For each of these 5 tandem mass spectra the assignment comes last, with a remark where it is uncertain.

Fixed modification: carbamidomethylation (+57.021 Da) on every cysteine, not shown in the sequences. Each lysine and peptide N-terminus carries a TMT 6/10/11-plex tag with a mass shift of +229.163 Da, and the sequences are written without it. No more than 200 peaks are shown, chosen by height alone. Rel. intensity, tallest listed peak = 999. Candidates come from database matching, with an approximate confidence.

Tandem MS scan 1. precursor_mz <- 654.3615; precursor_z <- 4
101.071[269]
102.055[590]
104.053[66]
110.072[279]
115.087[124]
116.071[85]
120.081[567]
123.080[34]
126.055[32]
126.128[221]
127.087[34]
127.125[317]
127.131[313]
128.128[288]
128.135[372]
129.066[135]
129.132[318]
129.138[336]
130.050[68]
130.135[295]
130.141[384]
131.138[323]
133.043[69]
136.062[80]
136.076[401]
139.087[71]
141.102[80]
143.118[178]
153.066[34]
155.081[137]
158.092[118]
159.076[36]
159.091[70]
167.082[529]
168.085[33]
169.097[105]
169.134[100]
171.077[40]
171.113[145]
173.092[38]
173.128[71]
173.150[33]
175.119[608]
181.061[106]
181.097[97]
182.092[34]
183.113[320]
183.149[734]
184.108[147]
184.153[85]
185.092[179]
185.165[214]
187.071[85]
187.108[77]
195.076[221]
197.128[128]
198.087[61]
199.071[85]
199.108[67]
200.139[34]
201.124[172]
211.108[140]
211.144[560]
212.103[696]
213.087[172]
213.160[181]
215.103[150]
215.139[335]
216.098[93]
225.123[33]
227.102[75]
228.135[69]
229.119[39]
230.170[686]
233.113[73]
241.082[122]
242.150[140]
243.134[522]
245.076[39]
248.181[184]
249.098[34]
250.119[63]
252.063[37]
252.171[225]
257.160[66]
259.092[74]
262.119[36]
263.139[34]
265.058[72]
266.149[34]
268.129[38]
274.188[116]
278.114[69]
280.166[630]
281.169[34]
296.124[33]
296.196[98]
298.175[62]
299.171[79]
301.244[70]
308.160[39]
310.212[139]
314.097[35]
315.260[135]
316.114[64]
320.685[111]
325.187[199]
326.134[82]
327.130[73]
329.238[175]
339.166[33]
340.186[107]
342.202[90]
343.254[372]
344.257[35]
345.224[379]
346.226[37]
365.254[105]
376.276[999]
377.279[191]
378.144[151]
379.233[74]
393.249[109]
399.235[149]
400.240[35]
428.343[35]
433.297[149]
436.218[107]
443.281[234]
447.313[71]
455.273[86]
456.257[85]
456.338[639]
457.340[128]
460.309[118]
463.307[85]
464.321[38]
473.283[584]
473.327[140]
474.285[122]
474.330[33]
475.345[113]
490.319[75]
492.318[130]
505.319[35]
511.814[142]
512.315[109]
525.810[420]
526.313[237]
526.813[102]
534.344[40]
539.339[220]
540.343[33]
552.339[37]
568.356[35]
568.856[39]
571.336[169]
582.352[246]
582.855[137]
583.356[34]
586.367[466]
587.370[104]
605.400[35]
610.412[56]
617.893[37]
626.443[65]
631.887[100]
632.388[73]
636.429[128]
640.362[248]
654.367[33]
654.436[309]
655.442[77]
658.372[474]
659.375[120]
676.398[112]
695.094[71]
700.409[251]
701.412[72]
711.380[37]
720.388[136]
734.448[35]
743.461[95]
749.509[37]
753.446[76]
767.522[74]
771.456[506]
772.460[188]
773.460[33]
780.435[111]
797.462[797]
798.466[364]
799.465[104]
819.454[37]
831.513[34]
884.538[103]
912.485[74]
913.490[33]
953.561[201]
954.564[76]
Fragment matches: no ion series assigned
Assignment: none found

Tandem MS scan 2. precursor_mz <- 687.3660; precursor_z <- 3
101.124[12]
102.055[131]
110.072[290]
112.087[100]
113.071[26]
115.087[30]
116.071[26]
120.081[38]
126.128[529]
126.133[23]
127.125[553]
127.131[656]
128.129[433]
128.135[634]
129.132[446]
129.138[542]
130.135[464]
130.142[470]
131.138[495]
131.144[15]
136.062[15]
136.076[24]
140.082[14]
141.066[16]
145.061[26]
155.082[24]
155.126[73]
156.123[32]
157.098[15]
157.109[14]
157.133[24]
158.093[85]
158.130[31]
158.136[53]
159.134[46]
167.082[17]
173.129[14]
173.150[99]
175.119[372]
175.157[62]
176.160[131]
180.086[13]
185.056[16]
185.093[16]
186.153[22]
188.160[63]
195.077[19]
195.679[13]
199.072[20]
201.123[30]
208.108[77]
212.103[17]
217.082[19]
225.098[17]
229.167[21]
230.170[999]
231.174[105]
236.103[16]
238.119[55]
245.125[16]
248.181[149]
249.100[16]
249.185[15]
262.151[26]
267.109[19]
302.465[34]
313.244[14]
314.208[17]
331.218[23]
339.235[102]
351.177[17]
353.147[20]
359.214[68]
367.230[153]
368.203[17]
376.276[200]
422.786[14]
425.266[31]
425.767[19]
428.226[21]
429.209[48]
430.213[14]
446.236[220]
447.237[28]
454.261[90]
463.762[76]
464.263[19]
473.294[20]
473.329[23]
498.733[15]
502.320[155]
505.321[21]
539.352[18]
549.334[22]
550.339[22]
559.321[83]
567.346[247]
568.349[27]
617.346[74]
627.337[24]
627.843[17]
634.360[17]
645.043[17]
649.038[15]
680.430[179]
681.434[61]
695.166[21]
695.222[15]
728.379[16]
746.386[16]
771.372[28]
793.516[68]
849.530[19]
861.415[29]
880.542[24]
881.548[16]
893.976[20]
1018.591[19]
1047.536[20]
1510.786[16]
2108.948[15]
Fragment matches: 110.072 -> immonium H, 112.087 -> immonium R-NH3, 126.128 -> reporter, 126.133 -> reporter, 127.125 -> reporter, 127.131 -> reporter, 128.129 -> reporter, 128.135 -> reporter, 129.132 -> reporter, 129.138 -> reporter, 130.135 -> reporter, 130.142 -> reporter, 131.138 -> reporter, 131.144 -> reporter, 157.109 -> y1-H2O, 158.093 -> y1-NH3, 175.119 -> y1, 230.170 -> intact tag, 231.174 -> intact tag iso1, 245.125 -> y2-NH3, 262.151 -> y2, 314.208 -> SLL internal, 339.235 -> a1, 367.230 -> b1, 368.203 -> PNR internal, 428.226 -> y4-H2O, 429.209 -> y4-NH3, 430.213 -> y4-NH3 iso1, 446.236 -> y4, 447.237 -> y4 iso1, 454.261 -> b2, 463.762 -> y8^2, 464.263 -> y8^2 iso1, 539.352 -> a3, 549.334 -> b3-H2O, 559.321 -> y5, 567.346 -> b3, 568.349 -> b3 iso1, 680.430 -> b4, 681.434 -> b4 iso1, 793.516 -> b5, 880.542 -> b6, 881.548 -> b6 iso1, 1047.536 -> b7
Assignment: HSLLLSS(+79.97)SPNRIPSSR
Probability correct: 0.50
Could also be: HSLLLSSS(+79.97)PNRIPSSR (0.45); HSLLLS(+79.97)SSPNRIPSSR (0.05)

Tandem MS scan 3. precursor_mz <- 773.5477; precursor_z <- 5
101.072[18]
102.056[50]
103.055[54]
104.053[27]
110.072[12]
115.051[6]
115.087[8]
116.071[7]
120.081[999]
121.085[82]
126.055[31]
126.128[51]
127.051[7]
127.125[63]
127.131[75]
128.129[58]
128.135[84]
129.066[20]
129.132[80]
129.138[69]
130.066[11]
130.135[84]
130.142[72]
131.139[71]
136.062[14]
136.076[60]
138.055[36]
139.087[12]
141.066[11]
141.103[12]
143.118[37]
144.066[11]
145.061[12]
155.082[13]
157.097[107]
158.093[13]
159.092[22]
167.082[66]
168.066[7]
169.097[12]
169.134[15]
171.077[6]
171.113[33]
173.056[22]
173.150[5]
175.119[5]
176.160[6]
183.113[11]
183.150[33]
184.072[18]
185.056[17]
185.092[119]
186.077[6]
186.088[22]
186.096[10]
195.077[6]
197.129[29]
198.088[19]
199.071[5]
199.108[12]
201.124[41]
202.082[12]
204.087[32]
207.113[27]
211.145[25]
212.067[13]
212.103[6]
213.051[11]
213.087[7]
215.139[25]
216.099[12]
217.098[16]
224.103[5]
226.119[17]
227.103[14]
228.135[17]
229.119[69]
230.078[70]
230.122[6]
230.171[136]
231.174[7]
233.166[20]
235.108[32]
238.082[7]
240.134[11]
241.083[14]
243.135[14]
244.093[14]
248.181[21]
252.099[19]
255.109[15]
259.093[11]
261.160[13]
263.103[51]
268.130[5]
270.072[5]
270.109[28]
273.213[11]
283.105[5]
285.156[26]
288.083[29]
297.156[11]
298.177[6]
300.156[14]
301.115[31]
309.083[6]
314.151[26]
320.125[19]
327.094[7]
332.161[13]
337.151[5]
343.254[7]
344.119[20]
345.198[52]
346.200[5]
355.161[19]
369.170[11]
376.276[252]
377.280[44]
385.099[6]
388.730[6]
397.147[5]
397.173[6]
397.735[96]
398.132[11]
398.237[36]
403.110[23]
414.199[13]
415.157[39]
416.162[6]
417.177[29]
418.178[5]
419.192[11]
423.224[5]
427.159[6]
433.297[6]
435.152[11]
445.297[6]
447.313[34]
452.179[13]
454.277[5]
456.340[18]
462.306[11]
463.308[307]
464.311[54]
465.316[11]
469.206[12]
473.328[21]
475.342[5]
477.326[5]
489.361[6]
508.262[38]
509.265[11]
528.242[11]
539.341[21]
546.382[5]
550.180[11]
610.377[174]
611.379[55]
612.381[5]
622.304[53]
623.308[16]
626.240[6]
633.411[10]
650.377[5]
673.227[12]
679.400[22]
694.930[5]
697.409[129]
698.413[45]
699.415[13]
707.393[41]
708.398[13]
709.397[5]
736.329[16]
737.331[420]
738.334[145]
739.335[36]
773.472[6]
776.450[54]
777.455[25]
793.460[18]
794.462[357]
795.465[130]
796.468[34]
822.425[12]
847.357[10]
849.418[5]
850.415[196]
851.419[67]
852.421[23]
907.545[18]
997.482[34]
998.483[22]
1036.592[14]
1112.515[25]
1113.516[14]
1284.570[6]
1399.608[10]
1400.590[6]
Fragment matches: no ion series assigned
Assignment: unassigned

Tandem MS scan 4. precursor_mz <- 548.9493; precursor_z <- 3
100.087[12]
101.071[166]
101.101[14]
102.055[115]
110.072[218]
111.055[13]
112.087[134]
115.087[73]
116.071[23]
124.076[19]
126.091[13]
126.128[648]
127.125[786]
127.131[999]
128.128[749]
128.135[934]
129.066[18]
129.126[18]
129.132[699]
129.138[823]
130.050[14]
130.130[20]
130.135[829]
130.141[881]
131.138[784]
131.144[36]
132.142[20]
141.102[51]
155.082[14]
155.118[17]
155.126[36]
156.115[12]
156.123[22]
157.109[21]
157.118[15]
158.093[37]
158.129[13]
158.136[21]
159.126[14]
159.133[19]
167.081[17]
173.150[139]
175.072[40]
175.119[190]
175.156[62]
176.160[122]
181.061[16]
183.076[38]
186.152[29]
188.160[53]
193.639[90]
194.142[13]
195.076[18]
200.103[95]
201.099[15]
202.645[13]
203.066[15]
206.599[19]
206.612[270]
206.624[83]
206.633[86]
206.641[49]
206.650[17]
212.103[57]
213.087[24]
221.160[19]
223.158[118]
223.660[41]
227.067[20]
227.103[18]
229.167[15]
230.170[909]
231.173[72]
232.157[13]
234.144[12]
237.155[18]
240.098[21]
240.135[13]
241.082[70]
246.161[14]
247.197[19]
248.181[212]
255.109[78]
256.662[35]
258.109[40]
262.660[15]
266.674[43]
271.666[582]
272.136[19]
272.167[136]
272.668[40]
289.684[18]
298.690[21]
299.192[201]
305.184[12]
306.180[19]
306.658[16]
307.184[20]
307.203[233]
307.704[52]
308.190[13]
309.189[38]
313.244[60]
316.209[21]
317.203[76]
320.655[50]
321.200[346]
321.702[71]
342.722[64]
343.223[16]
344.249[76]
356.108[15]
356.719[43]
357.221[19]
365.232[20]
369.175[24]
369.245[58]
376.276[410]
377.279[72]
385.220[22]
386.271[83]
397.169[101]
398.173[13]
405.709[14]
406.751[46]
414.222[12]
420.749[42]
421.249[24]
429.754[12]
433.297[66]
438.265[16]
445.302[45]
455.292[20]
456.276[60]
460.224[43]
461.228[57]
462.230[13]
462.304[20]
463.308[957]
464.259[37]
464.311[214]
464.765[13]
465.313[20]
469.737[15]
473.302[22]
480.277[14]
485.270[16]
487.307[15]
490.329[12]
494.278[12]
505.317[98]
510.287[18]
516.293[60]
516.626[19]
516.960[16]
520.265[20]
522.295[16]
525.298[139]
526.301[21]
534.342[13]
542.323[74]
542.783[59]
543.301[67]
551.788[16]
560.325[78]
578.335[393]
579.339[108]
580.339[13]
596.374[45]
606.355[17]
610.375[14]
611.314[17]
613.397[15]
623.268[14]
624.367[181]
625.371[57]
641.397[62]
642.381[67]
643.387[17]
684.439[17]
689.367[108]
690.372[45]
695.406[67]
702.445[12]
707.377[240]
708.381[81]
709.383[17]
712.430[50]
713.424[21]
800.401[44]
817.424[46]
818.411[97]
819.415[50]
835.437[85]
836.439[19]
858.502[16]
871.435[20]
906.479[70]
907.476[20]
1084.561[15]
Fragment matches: 101.071 -> immonium Q, 102.055 -> immonium E, 112.087 -> immonium R-NH3, 126.128 -> reporter, 127.125 -> reporter, 127.131 -> reporter, 128.128 -> reporter, 128.135 -> reporter, 129.126 -> reporter, 129.132 -> reporter, 129.138 -> reporter, 130.130 -> reporter, 130.135 -> reporter, 130.141 -> reporter, 131.138 -> reporter, 131.144 -> reporter, 132.142 -> reporter iso1, 175.072 -> DS-CO internal, 193.639 -> b1^2, 194.142 -> b1^2 iso1, 200.103 -> AQ internal, 203.066 -> DS internal, 230.170 -> intact tag, 231.173 -> intact tag iso1, 232.157 -> y2^2, 237.155 -> b2^2, 240.098 -> QE-H2O internal, 258.109 -> QE internal, 271.666 -> b3-H3PO4^2, 272.167 -> b3-H3PO4^2 iso1, 272.668 -> b3-H3PO4^2 iso2, 320.655 -> b3^2, 321.200 -> b4-H3PO4^2, 321.702 -> b4-H3PO4^2 iso1, 356.719 -> b5-H3PO4^2, 357.221 -> b5-H3PO4^2 iso1, 376.276 -> y1, 377.279 -> y1 iso1, 386.271 -> b1, 405.709 -> b5^2, 420.749 -> b6-H3PO4^2, 421.249 -> b6-H3PO4^2 iso1, 445.302 -> y2-H2O, 455.292 -> b2-H2O, 456.276 -> b2-NH3, 461.228 -> b6-NH3^2, 463.308 -> y2, 464.311 -> y2 iso1, 465.313 -> y2 iso2, 469.737 -> b6^2, 473.302 -> b2, 485.270 -> b7-H3PO4^2, 516.293 -> p-H3PO4^3, 516.626 -> p-H3PO4^3 iso1, 516.960 -> p-H3PO4^3 iso2, 542.323 -> b3-H3PO4, 542.783 -> b8-H3PO4^2, 560.325 -> y3-H2O, 578.335 -> y3, 579.339 -> y3 iso1, 580.339 -> y3 iso2, 641.397 -> b4-H3PO4, 689.367 -> y4-H2O, 690.372 -> y4-H2O iso1, 707.377 -> y4, 708.381 -> y4 iso1, 709.383 -> y4 iso2, 712.430 -> b5-H3PO4, 713.424 -> b5-H3PO4 iso1, 817.424 -> y5-H2O, 818.411 -> y5-NH3, 819.415 -> y5-NH3 iso1, 835.437 -> y5, 836.439 -> y5 iso1, 906.479 -> y6, 907.476 -> y6 iso1, 1084.561 -> b8-H3PO4
Assignment: RSS(+79.97)VAQEDSK
Probability correct: 0.98
Mass error: -1.5 ppm; Protein match: Pleckstrin homology domain-containing family G member 3 (PLEKHG3, A1L390); Order taken from the database: none

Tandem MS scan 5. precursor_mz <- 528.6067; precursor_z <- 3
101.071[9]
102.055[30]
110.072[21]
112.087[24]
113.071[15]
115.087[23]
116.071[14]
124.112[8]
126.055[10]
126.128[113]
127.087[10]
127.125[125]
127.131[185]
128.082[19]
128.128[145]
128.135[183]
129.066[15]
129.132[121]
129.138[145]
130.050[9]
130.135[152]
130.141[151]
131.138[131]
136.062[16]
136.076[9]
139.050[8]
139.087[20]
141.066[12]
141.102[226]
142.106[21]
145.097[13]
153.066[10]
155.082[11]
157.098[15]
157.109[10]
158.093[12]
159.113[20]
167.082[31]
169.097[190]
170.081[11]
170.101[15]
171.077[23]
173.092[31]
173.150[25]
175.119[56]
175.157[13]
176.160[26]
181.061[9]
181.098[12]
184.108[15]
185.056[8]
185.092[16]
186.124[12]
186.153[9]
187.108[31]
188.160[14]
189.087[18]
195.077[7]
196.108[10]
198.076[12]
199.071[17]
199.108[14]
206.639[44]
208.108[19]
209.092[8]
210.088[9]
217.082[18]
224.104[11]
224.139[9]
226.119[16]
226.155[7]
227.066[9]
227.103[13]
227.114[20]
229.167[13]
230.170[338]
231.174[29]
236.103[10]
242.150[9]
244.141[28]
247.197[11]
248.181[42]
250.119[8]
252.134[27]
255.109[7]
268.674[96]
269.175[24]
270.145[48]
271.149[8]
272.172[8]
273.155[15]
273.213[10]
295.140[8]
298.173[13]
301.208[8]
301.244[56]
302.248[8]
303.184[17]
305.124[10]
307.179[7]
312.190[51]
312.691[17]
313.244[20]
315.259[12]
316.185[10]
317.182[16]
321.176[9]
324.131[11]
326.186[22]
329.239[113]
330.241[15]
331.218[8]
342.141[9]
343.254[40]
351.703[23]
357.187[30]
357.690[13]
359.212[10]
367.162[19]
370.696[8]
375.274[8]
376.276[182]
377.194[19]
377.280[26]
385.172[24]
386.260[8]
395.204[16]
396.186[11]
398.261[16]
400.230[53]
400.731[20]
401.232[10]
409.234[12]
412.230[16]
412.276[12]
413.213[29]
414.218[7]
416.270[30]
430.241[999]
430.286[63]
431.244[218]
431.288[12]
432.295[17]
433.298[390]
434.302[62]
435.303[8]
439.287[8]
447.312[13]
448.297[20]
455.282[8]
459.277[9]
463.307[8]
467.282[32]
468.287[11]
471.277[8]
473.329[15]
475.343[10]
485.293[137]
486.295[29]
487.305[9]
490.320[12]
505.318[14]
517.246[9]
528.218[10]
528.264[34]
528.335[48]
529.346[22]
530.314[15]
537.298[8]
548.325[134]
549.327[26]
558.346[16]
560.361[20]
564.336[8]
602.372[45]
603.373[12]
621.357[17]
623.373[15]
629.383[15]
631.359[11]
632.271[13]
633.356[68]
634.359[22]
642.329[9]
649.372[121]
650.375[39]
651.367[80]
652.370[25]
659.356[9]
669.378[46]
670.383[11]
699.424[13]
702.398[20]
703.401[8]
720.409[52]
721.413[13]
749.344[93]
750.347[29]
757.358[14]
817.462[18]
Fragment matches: 126.128 -> reporter, 127.125 -> reporter, 127.131 -> reporter, 128.128 -> reporter, 128.135 -> reporter, 129.132 -> reporter, 129.138 -> reporter, 130.135 -> reporter, 130.141 -> reporter, 131.138 -> reporter, 230.170 -> intact tag, 231.174 -> intact tag iso1, 252.134 -> PAT-H2O internal, 270.145 -> PAT internal, 271.149 -> PAT internal iso1, 301.244 -> a1, 302.248 -> a1 iso1, 316.185 -> y4-H2O^2, 329.239 -> b1, 330.241 -> b1 iso1, 351.703 -> y5-H2O^2, 376.276 -> y1, 377.280 -> y1 iso1, 385.172 -> PATD internal, 398.261 -> b2-H2O, 400.230 -> y6-H2O^2, 400.731 -> y6-H2O^2 iso1, 401.232 -> y6-H2O^2 iso2, 409.234 -> y6^2, 416.270 -> b2, 433.298 -> y2, 434.302 -> y2 iso1, 435.303 -> y2 iso2, 485.293 -> b3-H3PO4, 486.295 -> b3-H3PO4 iso1, 487.305 -> b3-H3PO4 iso2, 530.314 -> y3-H2O, 548.325 -> y3, 549.327 -> y3 iso1, 631.359 -> y4-H2O, 649.372 -> y4, 650.375 -> y4 iso1, 669.378 -> b5-H3PO4, 670.383 -> b5-H3PO4 iso1, 702.398 -> y5-H2O, 703.401 -> y5-H2O iso1, 720.409 -> y5, 721.413 -> y5 iso1, 749.344 -> b5-H2O, 750.347 -> b5-H2O iso1, 817.462 -> y6
Assignment: VSS(+79.97)PSPATDGK
Probability correct: 0.85
Could also be: VS(+79.97)SPSPATDGK (0.10); VSSPS(+79.97)PATDGK (0.05)
Mass error: -1.7 ppm; Protein match: PHD finger protein 20-like protein 1 (PHF20L1, A8MW92); Order taken from the database: S3-S5

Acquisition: Origin (species): Homo sapiens. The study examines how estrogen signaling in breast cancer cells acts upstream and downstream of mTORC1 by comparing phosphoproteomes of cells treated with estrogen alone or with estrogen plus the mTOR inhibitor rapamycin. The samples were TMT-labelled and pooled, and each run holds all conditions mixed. Note that the instrument was Q Exactive.